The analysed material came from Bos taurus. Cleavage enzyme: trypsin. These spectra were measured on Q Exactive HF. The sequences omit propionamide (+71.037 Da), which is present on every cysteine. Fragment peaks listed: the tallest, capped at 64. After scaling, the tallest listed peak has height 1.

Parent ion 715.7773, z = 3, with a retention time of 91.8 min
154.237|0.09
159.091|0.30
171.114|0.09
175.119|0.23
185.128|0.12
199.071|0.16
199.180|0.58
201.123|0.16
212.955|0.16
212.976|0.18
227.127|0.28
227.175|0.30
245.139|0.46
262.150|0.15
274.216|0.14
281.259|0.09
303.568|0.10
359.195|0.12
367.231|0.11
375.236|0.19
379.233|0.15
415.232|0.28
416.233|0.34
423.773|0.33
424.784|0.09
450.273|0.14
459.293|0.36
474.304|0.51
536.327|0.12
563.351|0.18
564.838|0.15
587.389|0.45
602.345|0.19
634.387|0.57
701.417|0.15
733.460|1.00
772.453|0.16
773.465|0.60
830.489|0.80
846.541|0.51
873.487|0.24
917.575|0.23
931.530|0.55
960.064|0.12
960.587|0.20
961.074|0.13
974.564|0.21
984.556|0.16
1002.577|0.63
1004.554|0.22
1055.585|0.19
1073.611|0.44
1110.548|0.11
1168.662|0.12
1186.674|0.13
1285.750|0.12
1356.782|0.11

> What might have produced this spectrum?
  LLPPLAALAVLAATGWIVLSR, probability 0.99

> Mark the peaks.
159.091 (immonium W), 171.114 (int(AV)), 175.119 (y1), 185.128 (int(LA)), 199.180 (a2), 201.123 (int(LS)), 227.175 (b2), 262.150 (y2), 375.236 (y3), 379.233 (int(PPLA)), 450.273 (int(PPLAA)), 474.304 (y4), 563.351 (int(PPLAAL)), 587.389 (y5), 634.387 (y12-H2O++), 773.465 (y6), 830.489 (y7), 931.530 (y8), 960.064 (y19++), 984.556 (y9-H2O), 1002.577 (y9), 1055.585 (y10-H2O), 1073.611 (y10), 1168.662 (y11-H2O), 1186.674 (y11), 1285.750 (y12), 1356.782 (y13)

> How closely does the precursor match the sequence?
The mass error is +0.7 ppm, as the calculated m/z is 715.7768.

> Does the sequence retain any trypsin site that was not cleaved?
None.